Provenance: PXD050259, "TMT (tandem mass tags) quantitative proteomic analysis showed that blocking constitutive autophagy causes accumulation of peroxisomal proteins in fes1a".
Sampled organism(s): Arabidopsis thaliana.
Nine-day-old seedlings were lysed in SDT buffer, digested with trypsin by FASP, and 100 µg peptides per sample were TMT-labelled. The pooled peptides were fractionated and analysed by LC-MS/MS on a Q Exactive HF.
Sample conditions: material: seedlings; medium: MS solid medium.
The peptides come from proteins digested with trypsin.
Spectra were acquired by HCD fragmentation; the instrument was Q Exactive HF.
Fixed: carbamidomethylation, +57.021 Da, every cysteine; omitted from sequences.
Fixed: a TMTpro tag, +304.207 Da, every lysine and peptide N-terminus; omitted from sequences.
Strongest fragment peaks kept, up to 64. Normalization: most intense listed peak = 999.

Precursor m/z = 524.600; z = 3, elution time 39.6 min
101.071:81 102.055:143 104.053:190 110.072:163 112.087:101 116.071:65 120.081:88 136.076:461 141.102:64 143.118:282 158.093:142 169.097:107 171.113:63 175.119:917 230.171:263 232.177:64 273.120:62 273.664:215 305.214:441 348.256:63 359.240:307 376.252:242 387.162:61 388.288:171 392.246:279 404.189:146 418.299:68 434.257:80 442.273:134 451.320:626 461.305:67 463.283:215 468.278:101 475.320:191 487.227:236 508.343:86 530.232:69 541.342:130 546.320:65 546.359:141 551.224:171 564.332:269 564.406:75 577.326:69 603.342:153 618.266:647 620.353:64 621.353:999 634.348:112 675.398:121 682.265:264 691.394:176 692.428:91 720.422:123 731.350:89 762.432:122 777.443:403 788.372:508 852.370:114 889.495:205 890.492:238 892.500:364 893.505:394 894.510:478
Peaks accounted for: y1+ +R at 175.119; y3+ +ND at 404.189; y4+ +M(+15.99) at 551.224; y5+ +M at 682.265; y7+ +GI at 852.370; b1+ +S at 392.246; b2+ +A at 463.283; b3+ +T at 564.332; b4+ +G at 621.353; b5+ +V at 720.422; b6+ +G at 777.443; y1-NH3+ at 158.093; y2-NH3+ at 273.120; y3-NH3+ at 387.162; y4-CH4SO+ at 487.227; y5-CH4SO+ at 618.266; y6-CH4SO+ at 731.350; y7-CH4SO+ at 788.372; b3-H2O+ at 546.320; b4-H2O+ at 603.342; a5+ at 692.428; Imm-M at 104.053; Imm-R-NH3 at 112.087; intact tag at 305.214
Proposed peptides: {"SATGVGIMM(+15.99)NDR": 0.95, "SATGVGIM(+15.99)MNDR": 0.05}
Localization is not certain.
Modifications: oxidation on M9
Calculated mass: 1570.7768 Da
Bonds covered: 10 of 11
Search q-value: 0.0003
Precursor neutral mass: 1570.778 Da
Order not shown by the fragments: N10-D11